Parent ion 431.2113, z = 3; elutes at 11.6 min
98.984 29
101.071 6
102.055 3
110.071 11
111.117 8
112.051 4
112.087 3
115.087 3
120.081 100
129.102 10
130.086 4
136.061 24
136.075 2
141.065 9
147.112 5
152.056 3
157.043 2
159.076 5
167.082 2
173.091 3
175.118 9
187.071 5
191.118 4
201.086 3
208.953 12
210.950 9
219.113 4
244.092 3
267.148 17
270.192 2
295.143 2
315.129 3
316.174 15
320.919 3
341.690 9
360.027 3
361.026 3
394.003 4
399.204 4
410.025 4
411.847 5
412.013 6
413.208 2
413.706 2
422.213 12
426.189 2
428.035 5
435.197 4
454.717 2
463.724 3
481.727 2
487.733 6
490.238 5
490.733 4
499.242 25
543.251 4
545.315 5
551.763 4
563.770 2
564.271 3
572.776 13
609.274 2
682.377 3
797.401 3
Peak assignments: 101.071 is imm Q, 102.055 is imm E, 110.071 is imm H, 112.087 is imm R-NH3, 120.081 is imm F, 129.102 is y(1)-H2O, 130.086 is y(1)-NH3, 147.112 is y(1), 173.091 is int. AE-CO, 191.118 is int. FA-CO, 201.086 is int. AE, 219.113 is int. FA, 267.148 is a(2), 295.143 is b(2), 341.690 is y(5)++, 399.204 is y(6)++, 454.717 is y(7)-H2O++, 463.724 is y(7)++, 490.238 is y(8)-H2O++, 490.733 is y(8)-NH3++, 499.242 is y(8)++, 545.315 is y(4), 563.770 is y(9)-H2O++, 564.271 is y(9)-H2O++ 13C, 572.776 is y(9)++, 682.377 is y(5), 797.401 is y(6)
Call: FFAEDHNRQK (99%)
Elemental formula: C57H82N18O17
Calculated mass: 1290.6105 Da
Mass error: +1.2 ppm
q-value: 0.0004
Protein match: DNA ligase (ligA, B8H5Y7)
Species: Caulobacter vibrioides
Order not fixed by the main ion series: N7-Q9

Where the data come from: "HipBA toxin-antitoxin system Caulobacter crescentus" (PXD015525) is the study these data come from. The sample was sourced from Caulobacter vibrioides NA1000. The study examines three hipBA toxin-antitoxin modules in Caulobacter crescentus and their role in antibiotic persistence and phosphorylation of aminoacyl-tRNA synthetases. These runs are an initial phosphoproteome of unstressed wild-type NA1000 in exponential growth, analysed as strong cation exchange fractions enriched for phosphopeptides. Cells lysed by pressure disruption, TCA/acetone protein precipitation, Lys-C/trypsin digestion, SCX fractionation, Fe-IMAC phosphopeptide enrichment; nano-LC C18 reversed phase, Q Exactive data-dependent MS/MS, positive mode. Conditions of this sample: strain: NA1000; material: cells; genotype: wild type; time: exponential phase; medium: PYE; extract: SCX fraction, IMAC phosphopeptide enrichment. Digest: trypsin. The instrument was Q Exactive, and the fragmentation method was HCD.